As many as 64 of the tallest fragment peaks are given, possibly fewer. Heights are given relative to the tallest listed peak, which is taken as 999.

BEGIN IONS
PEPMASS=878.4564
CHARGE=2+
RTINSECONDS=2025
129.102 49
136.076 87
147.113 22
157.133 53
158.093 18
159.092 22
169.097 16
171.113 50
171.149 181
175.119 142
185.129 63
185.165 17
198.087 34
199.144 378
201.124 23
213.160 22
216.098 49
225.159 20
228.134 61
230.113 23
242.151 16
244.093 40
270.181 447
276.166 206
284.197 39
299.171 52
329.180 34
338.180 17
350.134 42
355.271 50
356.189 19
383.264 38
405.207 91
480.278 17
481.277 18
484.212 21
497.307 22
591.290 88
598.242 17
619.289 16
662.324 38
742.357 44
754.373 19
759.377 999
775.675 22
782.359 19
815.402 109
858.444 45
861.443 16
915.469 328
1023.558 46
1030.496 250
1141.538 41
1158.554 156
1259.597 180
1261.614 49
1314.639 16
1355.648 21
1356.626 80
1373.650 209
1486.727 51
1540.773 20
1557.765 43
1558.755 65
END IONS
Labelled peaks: y1 (175.119), y2 (276.166), y3 (405.207), y4 (591.290), y5 (662.324), y6 (759.377), y7 (858.444), y8 (915.469), y12 (1373.650), y13 (1486.727), y14 (1557.765), b2 (199.144), b3 (270.181), b4 (383.264), y1-NH3 (158.093), y6-NH3 (742.357), y12-NH3 (1356.626), b5-H2O (480.278), a2 (171.149), a4 (355.271), AL-CO internal (157.133), PA internal (169.097), VA internal (171.113), AL internal (185.129), TQ internal (230.113), VAL internal (284.197), imm. W (159.092)
ID: VVALDTQNGVPAWETR
Confidence in the match: 99%
PTMs: none
Chemical formula: C77H122N22O25
Calculated monoisotopic mass: 1754.8951 Da
Mass error: +1.8 ppm
Explained intensity: 68%
Backbone bonds with an ion: 11 of 15
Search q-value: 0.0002
Residues the ladder does not order: D5-N8

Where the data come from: The digesting enzyme was trypsin. Instrument: Q Exactive.